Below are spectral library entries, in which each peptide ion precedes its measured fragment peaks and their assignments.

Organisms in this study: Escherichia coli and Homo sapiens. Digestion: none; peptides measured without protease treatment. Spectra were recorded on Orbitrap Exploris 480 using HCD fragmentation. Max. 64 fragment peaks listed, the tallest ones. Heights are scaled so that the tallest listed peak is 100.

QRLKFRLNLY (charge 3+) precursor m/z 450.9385
110.072, 4
119.049, 2
120.081, 6 <immonium F>
123.044, 2
129.102, 19
136.076, 49 <immonium Y>
147.044, 3
157.133, 7
165.055, 34
182.081, 48 <y1>
185.129, 3
200.140, 2 <internal LN-CO>
218.150, 3
228.134, 2 <internal LN>
242.151, 2
256.166, 3
268.140, 4 <b2-NH3>
285.167, 2 <b2>
295.166, 3 <y2>
327.203, 2
336.207, 8
341.539, 2
347.210, 4
352.887, 4
353.218, 5
369.901, 4
375.245, 3
375.574, 8
381.250, 28
384.910, 2
415.264, 4 <b6^2+>
429.932, 3
435.604, 3
436.265, 3
445.265, 4 <precursor-NH3^3+>
457.806, 3
471.806, 4 <b7^2+>
506.318, 3
510.253, 3
511.799, 6
514.827, 12
519.817, 7 <b8-H2O^2+>
520.313, 26 <b8-NH3^2+>
526.346, 2 <b4>
528.825, 88 <b8^2+>
554.343, 3
554.852, 3
562.367, 7
562.859, 18
571.370, 100
574.357, 4
576.361, 2 <b9-H2O^2+>
576.859, 5 <b9-NH3^2+>
585.368, 18 <b9^2+>
594.374, 2
597.312, 2
626.399, 3
667.391, 3
671.407, 6
678.397, 2 <y5>
825.468, 3 <y6>
856.497, 4
857.573, 2
927.528, 4
Conf.: high

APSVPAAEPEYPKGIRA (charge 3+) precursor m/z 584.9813
110.071, 14
120.081, 68
129.102, 52
132.102, 26
136.076, 20 <immonium Y>
141.102, 31 <a2>
167.081, 9 <internal PS-H2O>
169.097, 43 <b2>
185.092, 12 <internal PS>
185.165, 10
189.999, 8
227.102, 8 <internal EP>
233.042, 38
235.120, 7
238.119, 26 <b3-H2O>
240.134, 25 <internal PAA>
256.130, 29 <b3>
266.150, 8 <internal PSV-H2O>
284.162, 7 <internal PSV>
309.192, 10
327.203, 17 <a4>
337.187, 16 <b4-H2O>
341.182, 11
355.197, 9 <b4>
369.177, 36 <internal PAAE>
392.131, 14
466.917, 9
472.232, 10
480.742, 14
515.788, 25 <y9^2+>
539.628, 9
539.963, 10
571.305, 7 <y10-H2O^2+>
577.326, 13
577.659, 20
580.312, 7 <y10^2+>
589.095, 7
591.841, 8
595.847, 8
596.097, 7
610.348, 19
615.828, 11 <y11^2+>
628.357, 7
628.603, 8
632.863, 9
633.116, 7
641.411, 24 <y6>
648.373, 11
651.346, 11 <y12^2+>
699.872, 72 <y13^2+>
710.952, 7
756.433, 9
784.492, 13
784.981, 11
794.466, 10
800.442, 7
804.470, 15 <y7>
805.782, 7
862.236, 10
975.318, 8
1030.568, 100 <y9>
1159.612, 12 <y10>
1230.649, 14 <y11>
1301.684, 7 <y12>
Conf.: high

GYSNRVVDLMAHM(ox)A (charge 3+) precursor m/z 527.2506
110.071, 56 <immonium H>
120.081, 21
129.102, 56
132.102, 7
136.076, 85 <immonium Y>
159.092, 6
169.134, 5
173.092, 5 <y2-CH4SO>
173.129, 3
186.124, 4
188.071, 5
193.097, 100 <a2>
201.124, 9
209.104, 9 <internal AH>
221.091, 11 <b2>
237.091, 11 <y2>
247.144, 5
285.100, 3 <internal HM(ox)>
310.151, 11 <y3-CH4SO>
316.168, 3 <internal LMA>
325.174, 9
340.142, 7 <internal MAH>
356.138, 4 <y3-H2O>
358.183, 7 <internal SNR>
374.149, 19 <y3>
374.710, 4
381.188, 5 <y4-CH4SO>
429.257, 4
445.187, 15 <y4>
474.281, 3
512.225, 5 <y5-CH4SO>
540.260, 4
548.292, 7
556.323, 5
562.288, 12
568.249, 4
576.225, 15 <y5>
577.218, 3
578.268, 12 <b5>
584.318, 3
603.815, 4
604.308, 3
613.329, 3
625.313, 5 <y6-CH4SO>
635.802, 6
639.324, 4
648.331, 25 <y12-CH4SO^2+>
671.346, 25
677.335, 12 <b6>
680.329, 22 <y12^2+>
689.311, 8 <y6>
740.336, 9 <y7-CH4SO>
748.413, 3 <a7>
776.408, 4 <b7>
784.433, 6
804.334, 11 <y7>
873.434, 4
891.432, 25 <b8>
899.473, 4
915.475, 10
958.515, 8
986.509, 33 <b9-H2O>
1004.519, 5 <b9>
1123.570, 6
Conf.: high